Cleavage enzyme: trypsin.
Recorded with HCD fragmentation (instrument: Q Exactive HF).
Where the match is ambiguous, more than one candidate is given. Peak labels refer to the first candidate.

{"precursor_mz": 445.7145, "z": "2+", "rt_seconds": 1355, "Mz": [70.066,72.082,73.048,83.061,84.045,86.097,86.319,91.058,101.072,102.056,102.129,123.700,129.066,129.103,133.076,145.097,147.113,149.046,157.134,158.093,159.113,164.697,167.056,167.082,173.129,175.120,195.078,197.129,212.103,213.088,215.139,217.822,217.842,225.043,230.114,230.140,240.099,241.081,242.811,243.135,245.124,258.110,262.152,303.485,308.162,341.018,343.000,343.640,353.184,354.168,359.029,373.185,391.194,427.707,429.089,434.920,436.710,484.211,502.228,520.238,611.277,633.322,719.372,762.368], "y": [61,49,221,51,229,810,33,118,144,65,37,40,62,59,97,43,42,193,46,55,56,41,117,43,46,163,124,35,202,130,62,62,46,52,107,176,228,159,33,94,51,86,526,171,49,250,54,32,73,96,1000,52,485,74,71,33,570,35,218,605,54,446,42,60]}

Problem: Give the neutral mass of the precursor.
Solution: M = (m/z − 1.00728) × 2 = 889.414 Da.

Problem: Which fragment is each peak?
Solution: {"y_1": 175.12, "y_2": 262.15, "y_3": 391.19, "y_4": 520.24, "y_5": 633.32, "y_6": 762.37, "b_2": 258.11, "y_1-NH3": 158.09, "y_2-NH3": 245.12, "y_3-H2O": 373.19, "y_4-H2O": 502.23, "y_5-H2O(2+)": 308.16, "b_2-H2O": 240.10, "b_2-NH3": 241.08, "b_3-H2O": 353.18, "b_3-NH3": 354.17, "b_5-H2O": 611.28, "a_1": 101.07, "a_2": 230.11, "p-H2O(2+)": 436.71, "EL-CO internal": 215.14, "EL internal": 243.14, "E-H2O immonium": 84.05, "L/I immonium": 86.10, "E immonium": 102.06}

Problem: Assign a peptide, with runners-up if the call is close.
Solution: QELEESR [0.99]

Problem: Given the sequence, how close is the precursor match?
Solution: The calculated m/z is 445.7143, so the error is +0.4 ppm.